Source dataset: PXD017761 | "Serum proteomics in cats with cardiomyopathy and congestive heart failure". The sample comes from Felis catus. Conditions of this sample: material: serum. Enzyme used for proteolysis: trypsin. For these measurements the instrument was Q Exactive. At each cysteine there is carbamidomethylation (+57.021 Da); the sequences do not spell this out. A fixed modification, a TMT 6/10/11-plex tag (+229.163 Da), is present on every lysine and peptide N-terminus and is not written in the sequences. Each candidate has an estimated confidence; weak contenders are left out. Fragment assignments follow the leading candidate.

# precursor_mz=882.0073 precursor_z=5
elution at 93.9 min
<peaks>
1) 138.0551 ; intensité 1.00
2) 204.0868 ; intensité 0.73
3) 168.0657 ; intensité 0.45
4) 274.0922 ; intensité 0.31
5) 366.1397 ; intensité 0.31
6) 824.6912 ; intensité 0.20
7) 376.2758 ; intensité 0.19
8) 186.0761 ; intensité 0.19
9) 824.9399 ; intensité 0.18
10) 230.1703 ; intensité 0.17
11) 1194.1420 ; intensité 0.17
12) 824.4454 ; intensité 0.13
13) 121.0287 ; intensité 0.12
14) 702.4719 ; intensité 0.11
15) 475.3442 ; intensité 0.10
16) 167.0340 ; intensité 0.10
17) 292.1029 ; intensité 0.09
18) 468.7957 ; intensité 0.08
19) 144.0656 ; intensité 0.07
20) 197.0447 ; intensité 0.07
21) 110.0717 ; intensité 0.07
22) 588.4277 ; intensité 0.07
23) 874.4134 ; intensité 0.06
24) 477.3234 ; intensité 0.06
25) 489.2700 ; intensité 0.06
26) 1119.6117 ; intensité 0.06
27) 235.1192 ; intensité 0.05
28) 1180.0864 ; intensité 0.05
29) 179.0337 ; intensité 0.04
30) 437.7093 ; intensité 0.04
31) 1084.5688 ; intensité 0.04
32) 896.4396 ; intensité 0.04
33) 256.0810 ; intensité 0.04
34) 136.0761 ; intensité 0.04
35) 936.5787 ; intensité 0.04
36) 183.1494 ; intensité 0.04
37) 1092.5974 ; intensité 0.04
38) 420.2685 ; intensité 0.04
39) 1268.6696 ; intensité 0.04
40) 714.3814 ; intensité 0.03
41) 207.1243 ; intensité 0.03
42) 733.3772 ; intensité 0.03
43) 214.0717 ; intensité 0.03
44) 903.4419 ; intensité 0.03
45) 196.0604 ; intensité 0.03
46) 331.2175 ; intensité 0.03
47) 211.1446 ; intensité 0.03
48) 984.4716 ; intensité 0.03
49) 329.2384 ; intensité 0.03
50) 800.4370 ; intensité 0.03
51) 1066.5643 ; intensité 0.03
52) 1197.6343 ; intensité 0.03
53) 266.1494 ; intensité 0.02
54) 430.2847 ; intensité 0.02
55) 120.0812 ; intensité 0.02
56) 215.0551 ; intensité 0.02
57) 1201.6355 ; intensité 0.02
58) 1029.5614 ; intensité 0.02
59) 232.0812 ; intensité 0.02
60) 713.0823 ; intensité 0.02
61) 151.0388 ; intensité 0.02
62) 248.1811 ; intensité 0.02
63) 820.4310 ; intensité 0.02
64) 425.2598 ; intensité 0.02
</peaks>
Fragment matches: HexNAc fragment oxonium (138.0551) | HexNAc fragment oxonium (144.0656) | HexNAc-2H2O oxonium (168.0657) | int PL-CO (183.1494) | HexNAc-H2O oxonium (186.0761) | HexNAc oxonium (204.0868) | int PL (211.1446) | intact tag (230.1703) | NeuAc-H2O oxonium (274.0922) | NeuAc oxonium (292.1029) | b1 (329.2384) | HexHexNAc oxonium (366.1397) | y1 (376.2758) | y2 (477.3234) | b2 (489.2700) | b4 (714.3814) | b5 (874.4134) | Y0++ (1092.5974) | Y1++ (1194.1420) | b8 (1197.6343) | b9 (1268.6696)
Best hit: VCPQCPLLAPLNDTK carrying about 2222 Da of N-glycan of unsettled composition
Probability: 90%
Lower-ranked matches: none